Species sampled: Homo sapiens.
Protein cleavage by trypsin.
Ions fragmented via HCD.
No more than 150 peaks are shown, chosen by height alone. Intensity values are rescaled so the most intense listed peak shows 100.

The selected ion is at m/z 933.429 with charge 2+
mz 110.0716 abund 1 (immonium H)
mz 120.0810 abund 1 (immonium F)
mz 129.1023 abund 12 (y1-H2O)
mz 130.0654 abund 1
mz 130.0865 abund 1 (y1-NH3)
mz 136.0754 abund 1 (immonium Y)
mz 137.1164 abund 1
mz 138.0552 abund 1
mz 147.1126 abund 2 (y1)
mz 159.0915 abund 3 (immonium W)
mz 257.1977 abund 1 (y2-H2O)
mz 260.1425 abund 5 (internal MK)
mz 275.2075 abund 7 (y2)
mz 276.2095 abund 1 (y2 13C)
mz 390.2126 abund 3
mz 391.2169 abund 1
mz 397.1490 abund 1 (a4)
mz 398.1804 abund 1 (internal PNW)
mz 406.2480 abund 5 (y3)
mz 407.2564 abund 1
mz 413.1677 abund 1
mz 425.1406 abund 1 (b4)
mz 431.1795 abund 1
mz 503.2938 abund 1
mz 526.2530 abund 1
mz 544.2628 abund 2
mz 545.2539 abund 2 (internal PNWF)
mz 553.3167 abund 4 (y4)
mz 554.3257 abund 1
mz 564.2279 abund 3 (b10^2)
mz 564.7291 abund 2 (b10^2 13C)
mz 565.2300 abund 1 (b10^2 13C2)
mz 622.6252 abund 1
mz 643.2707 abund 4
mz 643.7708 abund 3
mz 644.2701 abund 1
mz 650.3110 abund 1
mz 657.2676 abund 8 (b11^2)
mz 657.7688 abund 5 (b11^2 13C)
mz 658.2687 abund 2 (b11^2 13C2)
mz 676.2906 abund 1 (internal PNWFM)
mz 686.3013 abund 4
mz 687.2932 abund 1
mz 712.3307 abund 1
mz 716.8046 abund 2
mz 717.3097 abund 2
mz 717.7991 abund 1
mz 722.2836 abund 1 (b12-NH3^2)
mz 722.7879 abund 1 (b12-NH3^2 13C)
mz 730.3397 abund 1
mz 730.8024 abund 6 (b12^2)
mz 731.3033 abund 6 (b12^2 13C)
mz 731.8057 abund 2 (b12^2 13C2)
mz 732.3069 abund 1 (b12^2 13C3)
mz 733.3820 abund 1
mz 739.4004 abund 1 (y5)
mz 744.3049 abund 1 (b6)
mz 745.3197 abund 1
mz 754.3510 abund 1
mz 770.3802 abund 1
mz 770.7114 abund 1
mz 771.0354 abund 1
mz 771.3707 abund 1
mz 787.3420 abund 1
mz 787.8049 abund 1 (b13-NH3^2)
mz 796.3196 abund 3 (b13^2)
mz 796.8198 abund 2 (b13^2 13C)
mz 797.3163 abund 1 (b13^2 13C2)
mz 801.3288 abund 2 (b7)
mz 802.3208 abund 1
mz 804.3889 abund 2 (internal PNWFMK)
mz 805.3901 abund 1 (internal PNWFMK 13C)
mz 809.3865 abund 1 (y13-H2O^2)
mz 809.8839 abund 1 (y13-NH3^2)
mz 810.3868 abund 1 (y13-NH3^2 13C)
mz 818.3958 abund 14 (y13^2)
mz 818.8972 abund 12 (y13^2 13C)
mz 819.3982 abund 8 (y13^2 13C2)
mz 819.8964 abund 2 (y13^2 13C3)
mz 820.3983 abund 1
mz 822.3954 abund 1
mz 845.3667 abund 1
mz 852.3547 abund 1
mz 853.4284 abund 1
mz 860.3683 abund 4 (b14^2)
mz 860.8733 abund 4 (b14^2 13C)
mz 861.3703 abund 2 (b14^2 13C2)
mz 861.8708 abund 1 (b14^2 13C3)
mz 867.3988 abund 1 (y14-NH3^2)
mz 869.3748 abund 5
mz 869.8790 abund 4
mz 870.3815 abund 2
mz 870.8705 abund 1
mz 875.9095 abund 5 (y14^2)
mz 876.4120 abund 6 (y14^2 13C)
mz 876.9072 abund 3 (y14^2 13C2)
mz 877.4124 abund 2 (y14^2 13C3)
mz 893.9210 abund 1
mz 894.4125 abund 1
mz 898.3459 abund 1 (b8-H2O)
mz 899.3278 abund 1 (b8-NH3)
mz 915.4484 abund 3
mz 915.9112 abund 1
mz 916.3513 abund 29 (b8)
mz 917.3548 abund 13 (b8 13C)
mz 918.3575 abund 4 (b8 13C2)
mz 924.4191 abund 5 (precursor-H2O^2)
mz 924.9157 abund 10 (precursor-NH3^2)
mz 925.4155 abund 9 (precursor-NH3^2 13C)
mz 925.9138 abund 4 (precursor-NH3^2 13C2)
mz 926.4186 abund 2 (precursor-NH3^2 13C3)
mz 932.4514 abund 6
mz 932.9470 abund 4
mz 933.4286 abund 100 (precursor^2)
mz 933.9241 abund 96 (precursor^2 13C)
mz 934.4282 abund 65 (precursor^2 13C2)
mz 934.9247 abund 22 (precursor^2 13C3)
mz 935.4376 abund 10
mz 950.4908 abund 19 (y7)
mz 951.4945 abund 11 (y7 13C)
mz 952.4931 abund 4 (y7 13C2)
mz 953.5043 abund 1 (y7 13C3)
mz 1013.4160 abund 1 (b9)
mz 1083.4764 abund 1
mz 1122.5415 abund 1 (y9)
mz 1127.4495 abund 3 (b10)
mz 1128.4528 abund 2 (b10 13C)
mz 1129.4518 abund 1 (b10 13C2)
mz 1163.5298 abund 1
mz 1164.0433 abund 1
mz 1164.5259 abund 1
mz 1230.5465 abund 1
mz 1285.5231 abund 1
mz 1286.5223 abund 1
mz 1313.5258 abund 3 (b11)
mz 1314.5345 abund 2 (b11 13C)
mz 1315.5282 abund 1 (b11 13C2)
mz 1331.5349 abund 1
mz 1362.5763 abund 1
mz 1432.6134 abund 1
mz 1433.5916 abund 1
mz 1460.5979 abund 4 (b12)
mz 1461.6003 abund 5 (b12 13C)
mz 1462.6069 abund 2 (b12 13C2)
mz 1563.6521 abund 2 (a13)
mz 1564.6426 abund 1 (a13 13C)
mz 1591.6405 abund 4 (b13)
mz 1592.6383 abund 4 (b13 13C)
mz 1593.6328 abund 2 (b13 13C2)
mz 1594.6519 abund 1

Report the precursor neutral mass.
Result 1864.843 Da; calc: (m/z − 1.00728) × 2.

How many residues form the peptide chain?
Length: 15 residues.

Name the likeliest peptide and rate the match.
N(deam)DGHYRGDPNWFMKK, probability 0.99

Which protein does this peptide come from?
Transgelin (TAGLN, Q01995), residues 141 to 155.

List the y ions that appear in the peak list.
y1, y2, y3, y4, y5, y7, y9, y13 and y14.

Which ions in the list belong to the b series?
b4, b6, b7, b8, b9, b10, b11, b12, b13 and b14.

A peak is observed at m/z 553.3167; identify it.
The ion y4 gives the peak at m/z 553.3167; it corresponds to the last 4 residues (FMKK), charge 1+.